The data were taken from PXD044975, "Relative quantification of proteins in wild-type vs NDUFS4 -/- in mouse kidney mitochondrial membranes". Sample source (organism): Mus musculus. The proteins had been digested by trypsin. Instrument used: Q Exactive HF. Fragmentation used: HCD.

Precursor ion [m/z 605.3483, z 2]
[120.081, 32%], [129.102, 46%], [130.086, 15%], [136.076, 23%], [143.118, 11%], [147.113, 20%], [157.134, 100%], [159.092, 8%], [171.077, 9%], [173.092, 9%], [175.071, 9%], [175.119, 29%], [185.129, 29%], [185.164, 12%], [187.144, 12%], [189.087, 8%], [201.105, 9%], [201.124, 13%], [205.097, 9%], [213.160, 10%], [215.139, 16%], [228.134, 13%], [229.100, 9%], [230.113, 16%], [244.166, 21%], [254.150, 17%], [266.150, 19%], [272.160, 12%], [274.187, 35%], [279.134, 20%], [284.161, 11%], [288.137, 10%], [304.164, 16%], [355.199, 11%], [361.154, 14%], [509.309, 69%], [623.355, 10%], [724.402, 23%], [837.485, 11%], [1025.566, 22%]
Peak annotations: 147.113 [y1]; 244.166 [y2]; 509.309 [y5]; 623.355 [y6]; 724.402 [y7]; 837.485 [y8]; 1025.566 [y10]; 185.129 [b2]; 272.160 [b3]; 129.102 [y1-H2O]; 130.086 [y1-NH3]; 254.150 [b3-H2O]; 355.199 [b4-H2O]; 157.134 [a2]; 171.077 [ST-H2O internal]; 187.144 [TL-CO internal]; 189.087 [ST internal]; 201.124 [IS internal]; 215.139 [TL internal]; 266.150 [PPA internal]
Proposed peptide: AISTLTNPPAPK
Probability: 0.99
Precursor mass error: +4.6 ppm
Share of listed intensity explained: 61%
Backbone bonds with an ion: 8 of 11
From protein: Chloride channel protein ClC-Kb (Clcnkb, Q9WUB6)
Position in protein: 676-687
Taxon: Mus musculus
Order taken from the database: A1-I2, P8-A10